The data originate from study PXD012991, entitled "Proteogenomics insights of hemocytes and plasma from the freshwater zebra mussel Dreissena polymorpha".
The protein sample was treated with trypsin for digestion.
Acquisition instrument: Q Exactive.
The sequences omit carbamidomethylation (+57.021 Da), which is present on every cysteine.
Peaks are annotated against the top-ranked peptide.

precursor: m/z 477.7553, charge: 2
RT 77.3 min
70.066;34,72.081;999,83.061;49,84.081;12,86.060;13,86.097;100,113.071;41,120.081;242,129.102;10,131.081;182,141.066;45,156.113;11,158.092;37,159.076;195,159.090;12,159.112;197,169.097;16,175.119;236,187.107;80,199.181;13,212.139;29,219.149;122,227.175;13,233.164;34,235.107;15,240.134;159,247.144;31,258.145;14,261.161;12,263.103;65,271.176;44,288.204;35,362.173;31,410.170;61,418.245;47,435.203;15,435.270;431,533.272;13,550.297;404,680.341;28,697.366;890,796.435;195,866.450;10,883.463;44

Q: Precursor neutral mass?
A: 953.496 Da, obtained as 2 × (m/z − 1.00728).

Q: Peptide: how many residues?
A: The peptide has 8 residues.

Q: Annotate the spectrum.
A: y1 +R at 175.119, y2 +I at 288.204, y3 +F at 435.270, y4 +D at 550.297, y5 +F at 697.366, y6 +V at 796.435, y7 +S at 883.463, b2 +AS at 159.076, b3 +V at 258.145, y1-NH3 at 158.092, y2-NH3 at 271.176, y3-NH3 at 418.245, y4-NH3 at 533.272, y5-NH3 at 680.341, b2-H2O at 141.066, b3-H2O at 240.134, a2 at 131.081, int SV-CO at 159.112, int SV-H2O at 169.097, int SV at 187.107, int VF-CO at 219.149, int FI-CO at 233.164, int FD-CO at 235.107, int VF at 247.144, int FI at 261.161, int FD at 263.103, int VFD at 362.173, int FDF at 410.170, immonium V at 72.081, immonium L/I at 86.097, immonium F at 120.081

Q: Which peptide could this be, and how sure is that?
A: ASVFDFIR
Match confidence: 99%

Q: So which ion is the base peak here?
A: That's immonium V at m/z 72.081, in other words the immonium ion of valine.

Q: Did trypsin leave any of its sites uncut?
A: No.

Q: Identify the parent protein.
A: Transmembrane protein (DPMN_008341, A0A9D4MXW6), residues 2 to 9.